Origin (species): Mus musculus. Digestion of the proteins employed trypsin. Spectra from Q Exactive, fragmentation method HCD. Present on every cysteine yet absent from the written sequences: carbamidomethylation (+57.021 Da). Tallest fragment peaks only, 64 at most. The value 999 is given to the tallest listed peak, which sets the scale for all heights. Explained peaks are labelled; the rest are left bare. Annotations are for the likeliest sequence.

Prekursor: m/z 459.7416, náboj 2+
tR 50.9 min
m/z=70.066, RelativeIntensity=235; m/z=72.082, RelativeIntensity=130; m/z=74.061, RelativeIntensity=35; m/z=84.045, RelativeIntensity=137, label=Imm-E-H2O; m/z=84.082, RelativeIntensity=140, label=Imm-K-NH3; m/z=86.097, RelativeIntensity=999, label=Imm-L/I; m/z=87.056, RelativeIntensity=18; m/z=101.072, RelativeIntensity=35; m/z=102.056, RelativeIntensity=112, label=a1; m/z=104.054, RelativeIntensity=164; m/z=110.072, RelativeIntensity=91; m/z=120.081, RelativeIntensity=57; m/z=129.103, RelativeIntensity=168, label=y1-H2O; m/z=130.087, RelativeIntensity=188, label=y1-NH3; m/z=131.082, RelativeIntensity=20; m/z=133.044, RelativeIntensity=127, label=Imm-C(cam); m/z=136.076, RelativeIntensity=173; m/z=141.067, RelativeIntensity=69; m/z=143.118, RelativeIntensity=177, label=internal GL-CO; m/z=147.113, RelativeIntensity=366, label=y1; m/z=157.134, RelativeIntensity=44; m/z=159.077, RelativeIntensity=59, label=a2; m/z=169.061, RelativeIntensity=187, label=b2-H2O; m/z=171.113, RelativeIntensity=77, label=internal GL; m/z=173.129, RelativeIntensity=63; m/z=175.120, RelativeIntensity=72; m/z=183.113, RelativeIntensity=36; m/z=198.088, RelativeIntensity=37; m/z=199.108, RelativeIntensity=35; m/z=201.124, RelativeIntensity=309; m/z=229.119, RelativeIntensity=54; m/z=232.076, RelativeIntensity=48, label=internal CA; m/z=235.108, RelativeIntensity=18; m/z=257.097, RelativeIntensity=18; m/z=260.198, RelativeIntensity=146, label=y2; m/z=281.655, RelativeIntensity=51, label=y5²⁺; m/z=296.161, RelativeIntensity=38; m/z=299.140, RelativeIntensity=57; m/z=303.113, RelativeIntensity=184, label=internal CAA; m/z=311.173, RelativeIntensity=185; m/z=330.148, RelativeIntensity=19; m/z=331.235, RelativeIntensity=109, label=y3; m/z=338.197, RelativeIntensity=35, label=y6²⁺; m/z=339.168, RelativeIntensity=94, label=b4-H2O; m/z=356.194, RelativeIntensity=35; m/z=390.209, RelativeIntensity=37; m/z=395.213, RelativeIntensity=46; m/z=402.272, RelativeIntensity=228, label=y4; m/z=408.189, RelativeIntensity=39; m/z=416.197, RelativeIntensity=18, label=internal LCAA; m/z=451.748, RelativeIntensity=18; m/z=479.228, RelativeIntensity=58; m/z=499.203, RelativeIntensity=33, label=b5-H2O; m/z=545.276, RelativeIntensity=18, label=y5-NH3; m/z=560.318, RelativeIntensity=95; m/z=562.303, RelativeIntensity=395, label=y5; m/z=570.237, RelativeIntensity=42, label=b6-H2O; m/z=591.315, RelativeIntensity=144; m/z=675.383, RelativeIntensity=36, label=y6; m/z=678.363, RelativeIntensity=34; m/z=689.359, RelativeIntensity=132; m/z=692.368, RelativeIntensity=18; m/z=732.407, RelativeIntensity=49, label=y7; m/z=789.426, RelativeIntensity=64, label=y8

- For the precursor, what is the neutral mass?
  917.469 Da, i.e. (m/z − 1.00728) × 2.

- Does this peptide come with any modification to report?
  No modifications to list.

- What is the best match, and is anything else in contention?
  EGGLCAALK
P(correct): 99%

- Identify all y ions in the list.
  y1, y2, y3, y4, y5, y6, y7 and y8.

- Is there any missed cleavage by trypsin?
  None.

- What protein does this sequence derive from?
  MLV-related proviral Env polyprotein (P10404), residues 522 to 530 (not unique: other genes encoding it, 16).